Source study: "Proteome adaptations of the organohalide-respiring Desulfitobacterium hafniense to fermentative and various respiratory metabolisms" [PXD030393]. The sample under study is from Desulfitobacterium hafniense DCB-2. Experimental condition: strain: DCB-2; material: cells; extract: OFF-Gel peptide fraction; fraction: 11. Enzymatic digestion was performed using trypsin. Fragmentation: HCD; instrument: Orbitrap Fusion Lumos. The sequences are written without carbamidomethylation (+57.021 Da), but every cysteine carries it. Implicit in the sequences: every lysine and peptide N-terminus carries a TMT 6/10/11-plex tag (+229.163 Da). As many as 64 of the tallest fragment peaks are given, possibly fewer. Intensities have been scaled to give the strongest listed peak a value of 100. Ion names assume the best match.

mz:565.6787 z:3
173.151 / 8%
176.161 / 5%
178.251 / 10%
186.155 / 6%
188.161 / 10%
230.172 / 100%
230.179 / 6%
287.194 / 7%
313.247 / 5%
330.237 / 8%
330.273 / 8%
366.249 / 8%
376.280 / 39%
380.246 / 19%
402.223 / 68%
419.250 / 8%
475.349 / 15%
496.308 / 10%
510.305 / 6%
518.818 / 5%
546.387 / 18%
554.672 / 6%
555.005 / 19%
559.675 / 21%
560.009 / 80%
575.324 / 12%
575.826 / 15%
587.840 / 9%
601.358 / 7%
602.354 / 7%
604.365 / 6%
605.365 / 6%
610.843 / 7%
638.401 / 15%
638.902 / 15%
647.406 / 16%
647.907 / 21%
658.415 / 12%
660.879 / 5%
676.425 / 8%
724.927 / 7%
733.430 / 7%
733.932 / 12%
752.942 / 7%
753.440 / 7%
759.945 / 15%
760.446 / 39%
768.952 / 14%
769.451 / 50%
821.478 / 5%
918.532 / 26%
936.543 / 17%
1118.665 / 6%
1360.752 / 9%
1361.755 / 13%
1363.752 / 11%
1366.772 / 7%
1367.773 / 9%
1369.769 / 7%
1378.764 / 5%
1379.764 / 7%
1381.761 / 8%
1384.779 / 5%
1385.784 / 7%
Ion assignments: no assignments
Best hit: unassigned